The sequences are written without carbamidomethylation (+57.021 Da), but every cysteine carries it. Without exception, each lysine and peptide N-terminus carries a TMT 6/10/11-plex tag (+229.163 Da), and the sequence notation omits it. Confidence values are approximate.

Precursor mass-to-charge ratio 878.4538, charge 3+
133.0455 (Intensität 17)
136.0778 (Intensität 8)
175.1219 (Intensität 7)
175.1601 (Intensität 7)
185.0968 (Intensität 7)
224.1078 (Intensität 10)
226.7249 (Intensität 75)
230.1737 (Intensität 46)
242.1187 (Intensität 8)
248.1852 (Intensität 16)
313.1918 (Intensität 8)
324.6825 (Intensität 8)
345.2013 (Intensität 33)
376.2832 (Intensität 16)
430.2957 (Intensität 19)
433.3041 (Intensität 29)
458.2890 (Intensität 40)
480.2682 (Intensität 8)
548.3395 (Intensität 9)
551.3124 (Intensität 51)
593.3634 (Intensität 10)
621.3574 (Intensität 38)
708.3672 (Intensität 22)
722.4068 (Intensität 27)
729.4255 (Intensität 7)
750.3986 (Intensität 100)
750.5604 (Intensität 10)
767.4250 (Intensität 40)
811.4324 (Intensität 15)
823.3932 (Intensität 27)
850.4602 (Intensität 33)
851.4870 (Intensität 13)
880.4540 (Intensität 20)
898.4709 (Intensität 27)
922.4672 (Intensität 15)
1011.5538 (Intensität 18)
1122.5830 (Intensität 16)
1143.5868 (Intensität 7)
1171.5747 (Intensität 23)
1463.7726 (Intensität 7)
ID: SYAPYSLCPSGVSLVDCDGK
Confidence: 0.99
Next best: none
Modified residues: only the fixed ones | Chemical formula: C109[13C]8H183N25[15N]2O37S2 | Monoisotopic mass: 2632.2919 Da | Mass error: +18.1 ppm | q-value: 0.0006 | Observed mass: 2632.340 Da | Residues the ladder does not order: S1-Y2, P4-Y5, P9-V12, S13-L14
Labelled peaks: 133.05 imm(C(cam)), 136.08 imm(Y), 224.11 internal PSG-H2O, 230.17 cleaved tag, 242.12 internal PSG, 376.28 y1, 433.30 y2, 480.27 b2, 548.34 y3, 551.31 b3, 708.37 y4, 811.43 b5, 823.39 y5, 880.45 b6-H2O, 898.47 b6, 922.47 y6, 1011.55 b7, 1122.58 y8, 1143.59 a8, 1171.57 b8

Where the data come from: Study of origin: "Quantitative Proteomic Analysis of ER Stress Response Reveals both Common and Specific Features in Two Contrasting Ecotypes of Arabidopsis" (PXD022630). Material from Arabidopsis thaliana was analysed. Sample conditions: material: whole seedlings. Proteolytic enzyme: trypsin. The measurements used Q Exactive as the mass spectrometer and HCD for fragmentation.